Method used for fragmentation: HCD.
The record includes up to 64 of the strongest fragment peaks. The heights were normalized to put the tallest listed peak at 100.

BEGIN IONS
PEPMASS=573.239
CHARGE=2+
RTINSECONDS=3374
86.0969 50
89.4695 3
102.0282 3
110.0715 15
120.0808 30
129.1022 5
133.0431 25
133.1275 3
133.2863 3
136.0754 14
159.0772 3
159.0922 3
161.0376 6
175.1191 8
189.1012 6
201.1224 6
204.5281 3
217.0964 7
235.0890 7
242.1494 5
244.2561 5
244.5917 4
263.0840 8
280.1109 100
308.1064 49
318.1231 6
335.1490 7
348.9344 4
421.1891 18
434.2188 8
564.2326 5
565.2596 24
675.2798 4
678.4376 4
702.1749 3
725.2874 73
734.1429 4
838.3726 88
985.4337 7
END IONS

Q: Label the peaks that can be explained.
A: a2 (280.11), y6 (838.37), y5 (725.29), imm(L/I) (86.10), b2 (308.11), imm(F) (120.08), a1 (133.04), y4 (565.26), b3 (421.19), y1 (175.12), y3 (434.22), y7 (985.43), y2 (335.15), y2-NH3 (318.12), prec-H2O++ (564.23)

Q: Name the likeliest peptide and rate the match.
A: C[Carbamidomethyl]FLC[Carbamidomethyl]MVC[Carbamidomethyl]R, near certain

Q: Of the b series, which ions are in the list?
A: b2 and b3.

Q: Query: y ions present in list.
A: y1, y2, y3, y4, y5, y6 and y7.